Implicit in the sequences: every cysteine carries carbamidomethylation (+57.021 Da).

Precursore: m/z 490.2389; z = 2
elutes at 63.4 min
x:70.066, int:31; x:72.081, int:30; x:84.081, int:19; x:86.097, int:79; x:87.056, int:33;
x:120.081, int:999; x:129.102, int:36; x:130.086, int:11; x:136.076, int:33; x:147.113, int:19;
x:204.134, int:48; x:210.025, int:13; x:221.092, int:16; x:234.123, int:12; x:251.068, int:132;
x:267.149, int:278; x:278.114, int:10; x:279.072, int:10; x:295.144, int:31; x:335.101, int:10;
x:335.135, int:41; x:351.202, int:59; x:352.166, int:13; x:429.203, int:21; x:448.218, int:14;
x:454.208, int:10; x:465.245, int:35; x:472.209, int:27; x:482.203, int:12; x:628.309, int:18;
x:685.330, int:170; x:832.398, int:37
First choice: FFGYNFGK - almost certain, 99%
Modified residues: none | Formula: C50H62N10O11 | Calculated monoisotopic mass: 978.4600 Da | Precursor mass error: +3.4 ppm | Bond coverage: 7 of 7 | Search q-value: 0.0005 | Neutral mass: 978.463 Da | Cleavage: one end was not made by the enzyme
Assignments: 120.08 = imm F; 267.15 = a2; 685.33 = y6; 351.20 = y3; 204.13 = y2; 335.14 = int GYN; 832.40 = y7; 129.10 = y1-H2O; 465.25 = y4; 87.06 = imm N; 136.08 = imm Y; 295.14 = b2; 147.11 = y1; 84.08 = imm K-NH3; 628.31 = y5; 221.09 = int GY; 448.22 = y4-NH3; 352.17 = b3; 482.20 = int FGYN; 130.09 = y1-NH3; 278.11 = int YN

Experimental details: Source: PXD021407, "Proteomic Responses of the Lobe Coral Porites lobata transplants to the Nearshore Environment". Origin (species): Porites lobata. The peptides come from proteins digested with trypsin. The mass spectrometer used was Q Exactive, with HCD as the fragmentation method.